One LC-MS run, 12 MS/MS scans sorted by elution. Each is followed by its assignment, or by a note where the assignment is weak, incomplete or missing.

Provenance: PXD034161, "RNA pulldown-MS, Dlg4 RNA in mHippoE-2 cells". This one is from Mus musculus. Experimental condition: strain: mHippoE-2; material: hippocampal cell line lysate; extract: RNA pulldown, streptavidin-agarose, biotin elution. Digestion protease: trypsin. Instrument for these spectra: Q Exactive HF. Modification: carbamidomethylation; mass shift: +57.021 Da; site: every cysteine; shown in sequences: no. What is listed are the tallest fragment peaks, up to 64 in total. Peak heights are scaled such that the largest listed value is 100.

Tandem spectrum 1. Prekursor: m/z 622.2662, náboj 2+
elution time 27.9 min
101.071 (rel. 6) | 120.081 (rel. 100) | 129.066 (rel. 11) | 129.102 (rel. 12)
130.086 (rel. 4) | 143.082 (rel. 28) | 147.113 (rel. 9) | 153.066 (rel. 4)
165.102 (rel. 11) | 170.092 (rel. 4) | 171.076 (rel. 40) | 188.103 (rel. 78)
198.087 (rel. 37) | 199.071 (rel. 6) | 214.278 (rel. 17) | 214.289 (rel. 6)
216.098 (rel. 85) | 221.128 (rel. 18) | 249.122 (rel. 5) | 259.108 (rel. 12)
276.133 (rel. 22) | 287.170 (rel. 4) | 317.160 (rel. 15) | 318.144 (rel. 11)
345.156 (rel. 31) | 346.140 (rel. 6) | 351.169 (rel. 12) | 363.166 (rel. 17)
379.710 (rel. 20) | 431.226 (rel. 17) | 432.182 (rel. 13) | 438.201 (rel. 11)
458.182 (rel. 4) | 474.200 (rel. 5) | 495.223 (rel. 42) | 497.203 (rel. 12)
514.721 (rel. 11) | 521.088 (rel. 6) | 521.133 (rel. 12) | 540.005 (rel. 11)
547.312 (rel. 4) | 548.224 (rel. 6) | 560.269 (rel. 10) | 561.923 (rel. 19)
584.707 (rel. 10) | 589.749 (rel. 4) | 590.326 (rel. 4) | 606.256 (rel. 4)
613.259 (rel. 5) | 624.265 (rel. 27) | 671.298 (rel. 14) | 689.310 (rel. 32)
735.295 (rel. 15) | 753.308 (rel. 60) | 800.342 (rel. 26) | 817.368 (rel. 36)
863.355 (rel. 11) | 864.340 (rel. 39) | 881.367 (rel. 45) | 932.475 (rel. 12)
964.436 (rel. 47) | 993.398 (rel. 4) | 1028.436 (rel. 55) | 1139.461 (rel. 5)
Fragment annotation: 101.071 -> imm Q, 120.081 -> imm F, 129.102 -> y1-H2O, 130.086 -> y1-NH3, 147.113 -> y1, 188.103 -> a2, 198.087 -> b2-H2O, 199.071 -> b2-NH3, 216.098 -> b2, 221.128 -> int. TF-CO, 249.122 -> int. TF, 276.133 -> int. FQ, 287.170 -> y3-CH4SO, 345.156 -> b3-H2O, 346.140 -> b3-NH3, 351.169 -> y3, 363.166 -> b3, 431.226 -> y5-CH4SO, 432.182 -> y8-H2O++, 438.201 -> y4, 474.200 -> b4-NH3, 495.223 -> y5, 514.721 -> y9++, 560.269 -> y6-CH4SO, 606.256 -> y6-H2O, 613.259 -> parent-H2O++, 624.265 -> y6, 689.310 -> y7-CH4SO, 735.295 -> y7-H2O, 753.308 -> y7, 817.368 -> y8-CH4SO, 863.355 -> y8-H2O, 864.340 -> y8-NH3, 881.367 -> y8, 964.436 -> y9-CH4SO, 1028.436 -> y9
Leading candidate: NTFQEEGSGM(ox)K
Estimated confidence: 99%

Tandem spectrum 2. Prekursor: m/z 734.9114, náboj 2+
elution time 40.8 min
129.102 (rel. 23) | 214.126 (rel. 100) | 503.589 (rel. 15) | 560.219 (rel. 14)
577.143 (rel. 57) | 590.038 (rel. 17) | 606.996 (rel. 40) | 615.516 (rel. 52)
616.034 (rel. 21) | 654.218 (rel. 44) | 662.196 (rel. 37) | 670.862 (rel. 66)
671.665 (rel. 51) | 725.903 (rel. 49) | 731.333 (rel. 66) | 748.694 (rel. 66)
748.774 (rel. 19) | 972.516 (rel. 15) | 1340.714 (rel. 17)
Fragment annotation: 129.102 -> y1-H2O, 670.862 -> y12++, 725.903 -> parent-H2O++, 731.333 -> y6, 972.516 -> y8, 1340.714 -> y12
Leading candidate: KPATVLKPGDWEK
Estimated confidence: 90%

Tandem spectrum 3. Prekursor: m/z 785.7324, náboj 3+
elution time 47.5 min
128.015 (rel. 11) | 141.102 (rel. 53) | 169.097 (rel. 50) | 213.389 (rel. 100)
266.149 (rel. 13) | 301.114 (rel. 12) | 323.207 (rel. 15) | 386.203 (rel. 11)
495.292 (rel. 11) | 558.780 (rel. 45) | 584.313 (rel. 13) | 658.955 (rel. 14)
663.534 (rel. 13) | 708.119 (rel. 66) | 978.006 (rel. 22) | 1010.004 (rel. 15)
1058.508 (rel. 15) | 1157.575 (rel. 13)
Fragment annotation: 141.102 -> a2, 169.097 -> b2, 266.149 -> b3, 323.207 -> int. PPK, 558.780 -> y10++, 978.006 -> y19-CH4SO++, 1010.004 -> y19++
Leading candidate: APPAPPKPEPGEAPGVAQCM(ox)PLK
Estimated confidence: 60%
Not ruled out: another sequence or form (40%)

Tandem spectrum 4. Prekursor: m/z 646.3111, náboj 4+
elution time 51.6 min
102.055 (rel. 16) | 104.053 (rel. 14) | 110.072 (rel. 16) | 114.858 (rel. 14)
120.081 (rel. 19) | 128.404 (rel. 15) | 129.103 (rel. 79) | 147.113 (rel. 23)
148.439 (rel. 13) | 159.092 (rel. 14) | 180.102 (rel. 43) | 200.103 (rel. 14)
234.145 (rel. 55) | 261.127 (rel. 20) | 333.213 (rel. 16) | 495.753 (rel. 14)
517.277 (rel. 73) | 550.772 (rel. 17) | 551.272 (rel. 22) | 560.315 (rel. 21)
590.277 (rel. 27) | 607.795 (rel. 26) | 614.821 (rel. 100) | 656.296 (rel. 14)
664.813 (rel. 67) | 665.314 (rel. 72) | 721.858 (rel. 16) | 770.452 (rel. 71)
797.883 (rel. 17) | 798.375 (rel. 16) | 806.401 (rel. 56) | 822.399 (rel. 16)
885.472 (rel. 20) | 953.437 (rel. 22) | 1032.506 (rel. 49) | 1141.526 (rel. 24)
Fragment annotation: 102.055 -> imm E, 104.053 -> imm M, 110.072 -> imm H, 120.081 -> imm F, 129.103 -> y1-H2O, 147.113 -> y1, 159.092 -> imm W, 234.145 -> y2, 333.213 -> y3, 550.772 -> b9++, 551.272 -> b9++ isotope, 607.795 -> b10++, 656.296 -> b11-NH3++, 664.813 -> b11++, 665.314 -> b11++ isotope, 806.401 -> y7, 953.437 -> y8, 1141.526 -> y10
Leading candidate: IKETHFDTQNNISTM(ox)SAEWVSK
Estimated confidence: 90%

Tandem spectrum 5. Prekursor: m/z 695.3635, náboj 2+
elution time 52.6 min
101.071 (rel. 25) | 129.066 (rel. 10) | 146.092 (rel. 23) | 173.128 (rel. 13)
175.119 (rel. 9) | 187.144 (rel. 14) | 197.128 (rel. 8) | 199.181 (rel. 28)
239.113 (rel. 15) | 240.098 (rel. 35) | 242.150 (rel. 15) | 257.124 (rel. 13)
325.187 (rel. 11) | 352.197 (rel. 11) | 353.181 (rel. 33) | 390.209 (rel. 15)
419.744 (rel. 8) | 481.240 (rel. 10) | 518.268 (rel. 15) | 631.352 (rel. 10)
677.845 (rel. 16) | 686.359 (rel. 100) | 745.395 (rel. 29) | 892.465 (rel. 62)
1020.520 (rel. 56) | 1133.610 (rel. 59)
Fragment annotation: 101.071 -> a1, 175.119 -> y1, 239.113 -> b2-H2O, 240.098 -> b2-NH3, 242.150 -> int. QL, 257.124 -> b2, 352.197 -> b3-H2O, 353.181 -> b3-NH3, 390.209 -> y3, 481.240 -> b4-NH3, 518.268 -> y4, 631.352 -> y5, 686.359 -> parent-H2O++, 745.395 -> y6, 892.465 -> y7, 1020.520 -> y8, 1133.610 -> y9
Leading candidate: QQLQFNLQNTR
Estimated confidence: 99%

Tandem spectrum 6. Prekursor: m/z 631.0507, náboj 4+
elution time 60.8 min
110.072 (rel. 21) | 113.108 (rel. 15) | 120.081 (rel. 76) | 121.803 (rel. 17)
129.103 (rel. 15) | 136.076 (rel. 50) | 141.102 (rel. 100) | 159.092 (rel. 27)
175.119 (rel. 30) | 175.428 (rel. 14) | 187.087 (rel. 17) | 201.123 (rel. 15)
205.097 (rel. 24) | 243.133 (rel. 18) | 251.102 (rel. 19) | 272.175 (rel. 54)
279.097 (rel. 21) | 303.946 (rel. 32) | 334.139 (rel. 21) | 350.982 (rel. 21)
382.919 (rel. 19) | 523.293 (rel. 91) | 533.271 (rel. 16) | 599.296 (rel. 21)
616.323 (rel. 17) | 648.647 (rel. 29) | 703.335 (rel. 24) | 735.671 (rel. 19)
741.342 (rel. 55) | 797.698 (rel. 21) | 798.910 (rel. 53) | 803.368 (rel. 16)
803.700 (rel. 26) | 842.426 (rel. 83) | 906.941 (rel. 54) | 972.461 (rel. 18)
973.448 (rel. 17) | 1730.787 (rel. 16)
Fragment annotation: 110.072 -> imm H, 120.081 -> imm F, 136.076 -> imm Y, 159.092 -> imm W, 175.119 -> y1, 251.102 -> int. DY-CO, 272.175 -> a2, 279.097 -> int. DY, 334.139 -> int. ADF, 523.293 -> y8++, 616.323 -> y10++, 648.647 -> y16+++, 741.342 -> y18+++, 798.910 -> y13++, 803.368 -> y19+++, 803.700 -> y19+++ isotope, 842.426 -> y14++, 906.941 -> y15++, 972.461 -> y16++
Leading candidate: IWDYMESHDIADFPRPVHHR
Estimated confidence: 90%

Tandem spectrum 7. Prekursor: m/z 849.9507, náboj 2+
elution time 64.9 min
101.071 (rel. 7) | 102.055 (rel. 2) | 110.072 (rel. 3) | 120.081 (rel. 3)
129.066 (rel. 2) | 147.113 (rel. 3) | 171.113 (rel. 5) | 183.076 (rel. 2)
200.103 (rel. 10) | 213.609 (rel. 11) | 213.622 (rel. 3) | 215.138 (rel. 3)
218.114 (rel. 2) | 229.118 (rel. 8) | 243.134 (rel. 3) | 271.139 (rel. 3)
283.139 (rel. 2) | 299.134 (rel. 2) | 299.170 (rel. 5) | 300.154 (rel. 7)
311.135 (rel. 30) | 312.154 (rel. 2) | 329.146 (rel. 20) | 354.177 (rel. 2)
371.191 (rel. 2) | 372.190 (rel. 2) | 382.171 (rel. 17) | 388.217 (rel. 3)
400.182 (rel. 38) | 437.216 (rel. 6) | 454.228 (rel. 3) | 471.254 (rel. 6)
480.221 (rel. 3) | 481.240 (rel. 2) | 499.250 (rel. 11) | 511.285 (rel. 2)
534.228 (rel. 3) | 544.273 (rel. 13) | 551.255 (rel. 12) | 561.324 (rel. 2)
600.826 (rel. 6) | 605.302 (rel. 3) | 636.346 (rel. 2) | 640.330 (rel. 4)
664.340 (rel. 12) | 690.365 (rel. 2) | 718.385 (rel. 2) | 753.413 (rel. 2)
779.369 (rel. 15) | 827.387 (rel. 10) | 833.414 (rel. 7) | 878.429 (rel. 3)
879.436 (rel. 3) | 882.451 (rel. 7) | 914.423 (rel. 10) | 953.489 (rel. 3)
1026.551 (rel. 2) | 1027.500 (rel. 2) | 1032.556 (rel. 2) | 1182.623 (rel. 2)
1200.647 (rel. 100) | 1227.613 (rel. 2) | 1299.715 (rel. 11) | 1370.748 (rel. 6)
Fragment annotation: 101.071 -> imm Q, 102.055 -> a1, 147.113 -> y1, 171.113 -> int. AV, 183.076 -> b2-H2O, 200.103 -> int. AQ, 215.138 -> int. TL, 243.134 -> int. EL, 271.139 -> int. AQA, 299.170 -> int. QAV, 311.135 -> b3-H2O, 329.146 -> b3, 371.191 -> int. LQE, 372.190 -> a4, 382.171 -> b4-H2O, 400.182 -> b4, 471.254 -> a5, 481.240 -> b5-H2O, 499.250 -> b5, 511.285 -> int. PATLQ, 561.324 -> y5, 600.826 -> y11++, 640.330 -> int. PATLQE, 690.365 -> y6, 1032.556 -> y9, 1200.647 -> y11, 1299.715 -> y12, 1370.748 -> y13
Leading candidate: EAQAVPATLQELEATK
Estimated confidence: 90%

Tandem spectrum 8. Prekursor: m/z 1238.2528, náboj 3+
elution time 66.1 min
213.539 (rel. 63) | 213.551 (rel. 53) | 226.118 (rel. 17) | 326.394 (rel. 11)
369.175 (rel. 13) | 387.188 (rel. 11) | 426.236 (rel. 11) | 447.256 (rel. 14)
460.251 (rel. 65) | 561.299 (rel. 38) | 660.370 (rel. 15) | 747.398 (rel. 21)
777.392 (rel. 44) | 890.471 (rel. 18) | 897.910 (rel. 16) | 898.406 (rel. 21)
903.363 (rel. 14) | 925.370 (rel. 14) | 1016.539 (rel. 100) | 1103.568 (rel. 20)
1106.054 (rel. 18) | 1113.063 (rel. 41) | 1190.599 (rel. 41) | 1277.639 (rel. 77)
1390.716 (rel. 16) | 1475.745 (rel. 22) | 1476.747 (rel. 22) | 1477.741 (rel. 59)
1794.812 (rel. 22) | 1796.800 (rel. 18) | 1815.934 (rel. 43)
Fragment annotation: 226.118 -> int. PQ, 369.175 -> b4-H2O, 387.188 -> b4, 426.236 -> int. SPQL, 460.251 -> y4, 561.299 -> y5, 660.370 -> y6, 747.398 -> y7, 1016.539 -> y10, 1103.568 -> y11, 1190.599 -> y12, 1277.639 -> y13, 1390.716 -> y14, 1477.741 -> y15, 1815.934 -> y18
Leading candidate: DISASEGASPASLM(ox)AM(ox)GTTSPQLSLSSSPTASVTPSTR
Estimated confidence: 90%

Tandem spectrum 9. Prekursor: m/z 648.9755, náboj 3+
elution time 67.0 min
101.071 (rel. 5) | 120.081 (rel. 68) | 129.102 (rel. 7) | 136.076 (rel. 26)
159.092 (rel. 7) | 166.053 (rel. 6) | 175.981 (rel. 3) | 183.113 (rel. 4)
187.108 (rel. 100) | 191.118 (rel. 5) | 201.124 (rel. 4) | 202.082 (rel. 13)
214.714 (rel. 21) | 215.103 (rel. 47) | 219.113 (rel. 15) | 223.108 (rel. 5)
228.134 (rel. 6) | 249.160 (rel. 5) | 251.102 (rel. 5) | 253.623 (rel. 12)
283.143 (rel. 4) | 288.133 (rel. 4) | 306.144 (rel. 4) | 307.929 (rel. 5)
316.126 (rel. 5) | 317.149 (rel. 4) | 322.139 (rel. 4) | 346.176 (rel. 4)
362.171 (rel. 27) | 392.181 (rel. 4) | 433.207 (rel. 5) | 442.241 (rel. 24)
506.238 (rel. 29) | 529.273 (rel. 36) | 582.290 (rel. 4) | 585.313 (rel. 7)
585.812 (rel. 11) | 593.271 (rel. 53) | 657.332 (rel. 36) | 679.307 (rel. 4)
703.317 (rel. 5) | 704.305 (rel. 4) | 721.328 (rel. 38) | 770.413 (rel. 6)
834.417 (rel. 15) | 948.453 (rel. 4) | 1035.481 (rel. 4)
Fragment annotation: 101.071 -> imm Q, 120.081 -> imm F, 136.076 -> imm Y, 187.108 -> a2, 191.118 -> int. FA-CO, 202.082 -> int. NS, 215.103 -> b2, 219.113 -> int. FA, 223.108 -> int. SY-CO, 228.134 -> int. LN, 251.102 -> int. SY, 253.623 -> y4++, 288.133 -> y5-H2O++, 306.144 -> int. FAS, 316.126 -> int. NSN, 322.139 -> int. ASY, 362.171 -> b3, 433.207 -> b4, 442.241 -> y4-CH4SO, 506.238 -> y4, 529.273 -> y5-CH4SO, 593.271 -> y5, 657.332 -> y6-CH4SO, 703.317 -> y6-H2O, 704.305 -> y6-NH3, 721.328 -> y6, 770.413 -> y7-CH4SO, 834.417 -> y7, 948.453 -> y8, 1035.481 -> y9
Leading candidate: DVFASYLNSNIQSPSM(ox)R
Estimated confidence: 99%

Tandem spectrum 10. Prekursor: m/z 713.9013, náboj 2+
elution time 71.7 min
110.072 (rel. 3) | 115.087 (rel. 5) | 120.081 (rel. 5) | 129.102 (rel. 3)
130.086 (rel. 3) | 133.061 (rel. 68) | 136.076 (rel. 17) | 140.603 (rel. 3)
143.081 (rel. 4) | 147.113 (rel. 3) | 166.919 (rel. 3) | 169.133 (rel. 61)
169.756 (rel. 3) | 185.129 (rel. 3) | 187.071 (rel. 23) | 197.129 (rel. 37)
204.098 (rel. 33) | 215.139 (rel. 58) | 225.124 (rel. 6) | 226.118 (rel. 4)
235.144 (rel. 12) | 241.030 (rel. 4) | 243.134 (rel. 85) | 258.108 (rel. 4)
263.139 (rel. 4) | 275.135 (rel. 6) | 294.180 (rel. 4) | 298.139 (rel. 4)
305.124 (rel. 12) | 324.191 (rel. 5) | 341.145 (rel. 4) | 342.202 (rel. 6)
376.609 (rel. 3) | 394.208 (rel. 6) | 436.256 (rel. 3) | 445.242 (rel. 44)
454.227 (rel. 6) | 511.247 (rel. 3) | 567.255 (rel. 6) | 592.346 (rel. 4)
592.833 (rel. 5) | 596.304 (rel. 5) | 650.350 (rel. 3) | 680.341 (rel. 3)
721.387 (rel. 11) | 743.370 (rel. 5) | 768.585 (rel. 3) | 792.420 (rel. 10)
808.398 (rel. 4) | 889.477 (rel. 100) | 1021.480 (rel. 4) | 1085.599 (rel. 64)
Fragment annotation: 115.087 -> int. AA-CO, 120.081 -> imm F, 129.102 -> y1-H2O, 130.086 -> y1-NH3, 143.081 -> int. AA, 147.113 -> y1, 169.133 -> int. VP-CO, 187.071 -> int. EG, 197.129 -> int. VP, 215.139 -> a2, 225.124 -> b2-H2O, 243.134 -> b2, 258.108 -> int. AEG, 294.180 -> y2, 298.139 -> int. PAE, 324.191 -> b3-H2O, 342.202 -> b3, 436.256 -> y4, 445.242 -> y9++, 454.227 -> int. PAEGV, 592.346 -> y6, 592.833 -> y12++, 721.387 -> y7, 792.420 -> y8, 889.477 -> y9, 1085.599 -> y11
Leading candidate: EIVPVPAEGVAAFK
Estimated confidence: 99%

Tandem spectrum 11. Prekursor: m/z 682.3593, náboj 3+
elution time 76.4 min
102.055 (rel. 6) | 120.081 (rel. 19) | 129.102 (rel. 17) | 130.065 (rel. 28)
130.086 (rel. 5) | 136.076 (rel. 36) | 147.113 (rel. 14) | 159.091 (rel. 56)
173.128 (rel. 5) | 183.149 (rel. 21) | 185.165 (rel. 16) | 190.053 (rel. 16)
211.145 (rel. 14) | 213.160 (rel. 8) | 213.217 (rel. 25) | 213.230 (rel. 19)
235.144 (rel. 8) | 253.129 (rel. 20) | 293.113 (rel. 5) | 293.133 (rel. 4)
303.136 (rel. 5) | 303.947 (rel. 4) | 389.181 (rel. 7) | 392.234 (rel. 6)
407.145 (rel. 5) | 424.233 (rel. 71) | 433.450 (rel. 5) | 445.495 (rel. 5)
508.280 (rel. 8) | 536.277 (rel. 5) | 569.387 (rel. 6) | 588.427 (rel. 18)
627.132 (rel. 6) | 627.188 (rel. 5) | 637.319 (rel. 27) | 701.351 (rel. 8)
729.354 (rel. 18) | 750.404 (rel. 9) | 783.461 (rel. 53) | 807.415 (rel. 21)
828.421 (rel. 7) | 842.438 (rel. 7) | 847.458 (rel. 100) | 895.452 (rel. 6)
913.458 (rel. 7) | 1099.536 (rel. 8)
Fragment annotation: 102.055 -> a1, 129.102 -> y1-H2O, 130.086 -> y1-NH3, 147.113 -> y1, 159.091 -> imm W, 183.149 -> int. PL-CO, 211.145 -> int. PL, 392.234 -> y7-CH4SO++, 424.233 -> y7++, 508.280 -> y4, 637.319 -> y5, 701.351 -> int. PLETM(ox)I, 750.404 -> y6, 783.461 -> y7-CH4SO, 847.458 -> y7, 895.452 -> b8-H2O, 913.458 -> b8, 1099.536 -> b9
Leading candidate: EQIKLDEGWVPLETM(ox)IK
Estimated confidence: 90%

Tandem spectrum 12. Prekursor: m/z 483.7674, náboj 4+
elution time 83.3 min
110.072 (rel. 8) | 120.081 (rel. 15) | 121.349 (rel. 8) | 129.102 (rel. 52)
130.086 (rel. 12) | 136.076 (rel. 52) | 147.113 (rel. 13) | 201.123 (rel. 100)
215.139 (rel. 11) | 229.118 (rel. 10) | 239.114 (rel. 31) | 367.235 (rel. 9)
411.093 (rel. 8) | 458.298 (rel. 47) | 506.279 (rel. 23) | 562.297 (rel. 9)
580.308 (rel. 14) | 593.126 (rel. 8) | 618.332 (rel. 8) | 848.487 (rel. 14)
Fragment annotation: 110.072 -> imm H, 120.081 -> imm F, 129.102 -> y1-H2O, 130.086 -> y1-NH3, 136.076 -> imm Y, 147.113 -> y1, 201.123 -> a2, 215.139 -> int. LT, 229.118 -> b2, 239.114 -> int. TH, 367.235 -> y6++, 458.298 -> y4, 506.279 -> y8++, 562.297 -> b5-H2O, 580.308 -> b5, 618.332 -> y10-H2O++, 848.487 -> y7
Leading candidate: DLTHLVEIYDFKPTLK
Estimated confidence: 90%